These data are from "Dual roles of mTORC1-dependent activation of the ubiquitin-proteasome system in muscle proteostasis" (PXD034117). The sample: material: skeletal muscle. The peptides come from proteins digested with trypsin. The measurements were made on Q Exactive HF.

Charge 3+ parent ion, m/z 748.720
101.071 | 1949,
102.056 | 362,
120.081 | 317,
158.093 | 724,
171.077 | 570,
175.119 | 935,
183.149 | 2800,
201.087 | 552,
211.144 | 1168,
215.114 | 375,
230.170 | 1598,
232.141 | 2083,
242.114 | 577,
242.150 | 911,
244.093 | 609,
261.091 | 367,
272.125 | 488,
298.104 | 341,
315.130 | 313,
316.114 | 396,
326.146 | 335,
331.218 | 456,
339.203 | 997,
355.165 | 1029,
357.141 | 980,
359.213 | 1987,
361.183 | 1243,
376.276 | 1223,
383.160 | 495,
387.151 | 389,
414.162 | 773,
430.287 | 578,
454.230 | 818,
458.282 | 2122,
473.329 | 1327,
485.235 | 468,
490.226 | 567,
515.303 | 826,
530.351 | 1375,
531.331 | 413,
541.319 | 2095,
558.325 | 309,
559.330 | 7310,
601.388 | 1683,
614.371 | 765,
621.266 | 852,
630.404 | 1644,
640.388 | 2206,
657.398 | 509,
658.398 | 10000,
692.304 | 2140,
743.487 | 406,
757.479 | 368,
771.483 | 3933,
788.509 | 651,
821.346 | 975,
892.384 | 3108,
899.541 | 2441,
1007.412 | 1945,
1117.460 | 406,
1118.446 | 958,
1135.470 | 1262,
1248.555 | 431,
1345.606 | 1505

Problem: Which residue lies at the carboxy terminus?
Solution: Arginine (R)

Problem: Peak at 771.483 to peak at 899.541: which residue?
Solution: Difference 128.058, in line with glutamine (Q) (residue mass 128.059).

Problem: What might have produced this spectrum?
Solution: (+229.16)-EVTVIQPLQDAEAMEEGR 99%

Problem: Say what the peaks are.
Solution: 175.119: y1 +R | 232.141: y2 +G | 361.183: y3 +E | 490.226: y4 +E | 621.266: y5 +M | 692.304: y6 +A | 821.346: y7 +E | 892.384: y8 +A | 1007.412: y9 +D | 1135.470: y10 +Q | 1248.555: y11 +L | 1345.606: y12 +P | 359.213: b1 +(+229.16)-E | 458.282: b2 +V | 559.330: b3 +T | 658.398: b4 +V | 771.483: b5 +I | 899.541: b6 +Q | 158.093: y1-NH3 | 215.114: y2-NH3 | 1117.460: y10-H2O | 1118.446: y10-NH3 | 541.319: b3-H2O | 640.388: b4-H2O | 331.218: a1 | 430.287: a2 | 531.331: a3 | 630.404: a4 | 743.487: a5 | 183.149: PL-CO internal | 201.087: AE internal | 211.144: PL internal | 242.150: IQ internal | 244.093: QD internal | 261.091: ME internal | 272.125: AEA internal | 298.104: DAE-H2O internal | 315.130: QDA internal | 316.114: DAE internal | 339.203: IQP internal | 387.151: DAEA internal | 454.230: PLQD internal | 101.071: Imm-Q | 102.056: Imm-E | 230.170: cleaved tag

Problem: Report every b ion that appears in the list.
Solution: b1, b2, b3, b4, b5 and b6.